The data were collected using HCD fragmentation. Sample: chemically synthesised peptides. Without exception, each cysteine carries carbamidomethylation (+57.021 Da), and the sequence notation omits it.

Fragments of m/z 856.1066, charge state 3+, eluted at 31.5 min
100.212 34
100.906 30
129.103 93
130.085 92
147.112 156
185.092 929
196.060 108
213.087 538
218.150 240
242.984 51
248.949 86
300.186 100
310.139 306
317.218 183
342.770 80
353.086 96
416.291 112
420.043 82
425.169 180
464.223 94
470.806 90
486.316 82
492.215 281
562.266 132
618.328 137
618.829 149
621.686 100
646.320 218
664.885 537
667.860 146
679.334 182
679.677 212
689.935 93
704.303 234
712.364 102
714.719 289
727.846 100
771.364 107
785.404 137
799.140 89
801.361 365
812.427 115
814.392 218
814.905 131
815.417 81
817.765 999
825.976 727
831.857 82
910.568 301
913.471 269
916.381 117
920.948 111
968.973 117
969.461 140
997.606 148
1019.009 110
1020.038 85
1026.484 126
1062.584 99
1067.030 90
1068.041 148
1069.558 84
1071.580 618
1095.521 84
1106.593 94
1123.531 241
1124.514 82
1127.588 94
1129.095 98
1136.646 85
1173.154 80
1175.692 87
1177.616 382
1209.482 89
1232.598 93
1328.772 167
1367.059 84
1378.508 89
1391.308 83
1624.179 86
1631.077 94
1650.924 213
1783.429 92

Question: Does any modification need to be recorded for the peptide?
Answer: No modification to report.

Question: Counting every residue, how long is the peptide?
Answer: The peptide has 25 residues.

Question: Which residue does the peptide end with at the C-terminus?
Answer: K, lysine.

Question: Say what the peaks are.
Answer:
ion	m/z
y1+	147.11
y2+	218.15
y3+	317.22
y4+	416.29
y9+	910.57
y10+	997.61
y13+	1328.77
y13++	664.89
y16+	1650.92
y16++	825.98
y21++	1071.58
y22++	1129.10
y23++	1177.62
y24+++	817.77
b2+	213.09
b3+	310.14
b4+	425.17
b9+	916.38
b20++	1026.48
y1-H2O+	129.10
y1-NH3+	130.09
y21-H2O++	1062.58
b21-H2O++	1067.03
a2+	185.09

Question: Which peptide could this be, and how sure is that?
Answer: DPPDPEAGHPPQPPHSPGLQVVVAK, 99%